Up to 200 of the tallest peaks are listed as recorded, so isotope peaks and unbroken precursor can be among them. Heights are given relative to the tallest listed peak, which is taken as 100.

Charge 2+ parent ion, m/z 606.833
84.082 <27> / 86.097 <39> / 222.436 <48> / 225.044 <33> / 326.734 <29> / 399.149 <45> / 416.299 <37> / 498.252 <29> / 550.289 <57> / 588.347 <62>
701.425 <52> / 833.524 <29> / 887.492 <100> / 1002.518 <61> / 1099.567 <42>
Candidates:
  IPDGEIGDKIR 99%
Formula: C52H89N15O18 | Theoretical neutral mass: 1211.6510 Da | Bond coverage: 6 of 10 | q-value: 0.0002 | Protein match: Eukaryotic translation initiation factor 5A (BJF96_g2494, A0A2J8CAU8) | Location: 119-129 | Species: Verticillium dahliae | Neutral mass: 1211.651 Da | Order taken from the database: G4-E5, G7-D8, K9-R11
Identified fragments:
84.08,K-NH3 immonium
86.10,L/I immonium
399.15,internal PDGE
416.30,y3+
550.29,y10++
588.35,y5+
701.43,y6+
887.49,y8+
1002.52,y9+
1099.57,y10+

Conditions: The biological material was derived from Verticillium dahliae JR2. Sample conditions: strain: JR2; material: mycelium; medium: potato dextrose medium; time: 72 h growth; extract: GFP-Trap affinity pull-down. Digest: trypsin. Mass spectrometer: Q Exactive HF. Multiply charged fragments may be listed at their singly charged m/z, since the data were charge-deconvoluted.